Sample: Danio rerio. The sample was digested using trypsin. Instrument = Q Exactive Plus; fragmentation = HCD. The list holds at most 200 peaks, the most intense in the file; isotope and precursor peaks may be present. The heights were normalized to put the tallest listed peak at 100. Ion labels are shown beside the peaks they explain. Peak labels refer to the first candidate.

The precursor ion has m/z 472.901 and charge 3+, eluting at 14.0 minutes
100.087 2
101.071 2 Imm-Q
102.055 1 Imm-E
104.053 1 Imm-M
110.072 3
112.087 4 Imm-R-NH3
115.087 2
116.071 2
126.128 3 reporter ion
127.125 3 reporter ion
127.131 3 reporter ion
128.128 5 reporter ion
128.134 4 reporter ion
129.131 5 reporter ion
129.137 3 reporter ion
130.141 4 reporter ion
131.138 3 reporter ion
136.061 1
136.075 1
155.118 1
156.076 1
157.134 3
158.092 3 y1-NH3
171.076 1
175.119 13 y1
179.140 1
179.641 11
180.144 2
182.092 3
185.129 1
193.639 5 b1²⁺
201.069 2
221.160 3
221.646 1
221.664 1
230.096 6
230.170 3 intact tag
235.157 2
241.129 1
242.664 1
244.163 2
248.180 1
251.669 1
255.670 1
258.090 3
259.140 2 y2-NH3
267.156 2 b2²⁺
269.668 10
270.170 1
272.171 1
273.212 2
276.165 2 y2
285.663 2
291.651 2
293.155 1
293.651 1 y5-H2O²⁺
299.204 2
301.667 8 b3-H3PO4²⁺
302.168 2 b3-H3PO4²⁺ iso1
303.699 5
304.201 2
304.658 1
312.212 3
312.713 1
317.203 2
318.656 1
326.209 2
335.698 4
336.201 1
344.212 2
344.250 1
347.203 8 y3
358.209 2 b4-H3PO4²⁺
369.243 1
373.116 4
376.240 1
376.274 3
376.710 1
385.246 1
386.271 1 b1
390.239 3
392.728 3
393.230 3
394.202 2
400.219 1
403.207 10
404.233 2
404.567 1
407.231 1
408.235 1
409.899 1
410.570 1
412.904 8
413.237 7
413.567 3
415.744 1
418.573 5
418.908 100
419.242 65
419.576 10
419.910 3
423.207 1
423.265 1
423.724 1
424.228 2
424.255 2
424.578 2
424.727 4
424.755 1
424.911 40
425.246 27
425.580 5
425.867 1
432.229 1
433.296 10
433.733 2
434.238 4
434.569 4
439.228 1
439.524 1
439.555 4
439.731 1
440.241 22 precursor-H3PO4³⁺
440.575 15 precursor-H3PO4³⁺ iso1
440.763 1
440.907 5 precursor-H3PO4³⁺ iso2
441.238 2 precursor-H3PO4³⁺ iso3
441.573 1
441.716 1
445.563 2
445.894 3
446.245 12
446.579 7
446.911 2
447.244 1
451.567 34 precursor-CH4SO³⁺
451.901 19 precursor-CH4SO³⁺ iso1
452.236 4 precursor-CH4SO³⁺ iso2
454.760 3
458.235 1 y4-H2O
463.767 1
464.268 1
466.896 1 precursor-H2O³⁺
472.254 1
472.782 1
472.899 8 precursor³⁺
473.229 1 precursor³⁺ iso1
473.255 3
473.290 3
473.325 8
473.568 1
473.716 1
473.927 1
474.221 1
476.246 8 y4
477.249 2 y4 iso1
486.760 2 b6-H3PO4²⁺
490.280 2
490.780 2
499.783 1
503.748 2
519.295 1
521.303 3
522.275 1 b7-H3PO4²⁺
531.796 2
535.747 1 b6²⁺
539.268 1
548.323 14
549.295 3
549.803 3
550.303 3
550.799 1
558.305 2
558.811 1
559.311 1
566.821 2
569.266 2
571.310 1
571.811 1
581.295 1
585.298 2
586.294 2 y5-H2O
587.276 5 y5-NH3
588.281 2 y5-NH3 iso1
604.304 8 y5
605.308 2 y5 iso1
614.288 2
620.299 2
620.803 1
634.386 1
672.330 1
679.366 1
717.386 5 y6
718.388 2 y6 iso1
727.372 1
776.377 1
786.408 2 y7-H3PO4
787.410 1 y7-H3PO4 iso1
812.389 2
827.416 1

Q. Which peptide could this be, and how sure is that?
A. [+229.1629]-RM[+15.9949]S[+79.9663]IQEATR
Assignment confidence: confident, 99%

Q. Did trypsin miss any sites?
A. The peptide has 1, after R1.